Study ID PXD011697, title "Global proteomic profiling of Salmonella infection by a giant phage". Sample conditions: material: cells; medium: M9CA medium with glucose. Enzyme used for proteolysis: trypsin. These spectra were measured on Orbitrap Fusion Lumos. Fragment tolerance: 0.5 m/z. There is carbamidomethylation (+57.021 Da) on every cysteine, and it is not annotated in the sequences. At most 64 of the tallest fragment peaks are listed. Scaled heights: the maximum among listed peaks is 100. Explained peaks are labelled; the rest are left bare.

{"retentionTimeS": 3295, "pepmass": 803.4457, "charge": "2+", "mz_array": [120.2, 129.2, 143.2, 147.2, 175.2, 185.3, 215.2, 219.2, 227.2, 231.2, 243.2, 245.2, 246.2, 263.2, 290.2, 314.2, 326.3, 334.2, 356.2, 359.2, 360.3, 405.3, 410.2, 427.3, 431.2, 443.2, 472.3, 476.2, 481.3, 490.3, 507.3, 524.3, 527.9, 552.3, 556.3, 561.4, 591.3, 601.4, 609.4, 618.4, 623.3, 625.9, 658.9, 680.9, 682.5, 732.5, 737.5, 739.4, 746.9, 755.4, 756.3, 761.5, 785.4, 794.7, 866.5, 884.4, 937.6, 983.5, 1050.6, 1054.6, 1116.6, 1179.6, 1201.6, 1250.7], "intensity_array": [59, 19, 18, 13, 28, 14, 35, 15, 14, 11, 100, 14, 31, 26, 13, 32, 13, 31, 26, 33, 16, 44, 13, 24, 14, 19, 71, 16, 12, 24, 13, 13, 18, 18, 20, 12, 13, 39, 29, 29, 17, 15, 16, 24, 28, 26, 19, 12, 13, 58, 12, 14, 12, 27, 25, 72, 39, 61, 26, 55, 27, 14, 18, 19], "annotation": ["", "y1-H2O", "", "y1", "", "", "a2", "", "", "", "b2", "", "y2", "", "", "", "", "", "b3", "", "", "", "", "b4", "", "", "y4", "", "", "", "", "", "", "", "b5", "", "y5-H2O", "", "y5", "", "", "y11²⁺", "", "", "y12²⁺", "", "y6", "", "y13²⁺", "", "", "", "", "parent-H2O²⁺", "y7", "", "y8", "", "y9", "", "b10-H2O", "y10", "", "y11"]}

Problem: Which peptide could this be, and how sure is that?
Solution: LEIAELAEKHPEVK (confidence 99%)

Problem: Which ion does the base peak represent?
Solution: mz=243.2; ion=b2; description=the first 2 residues (LE), charge 1+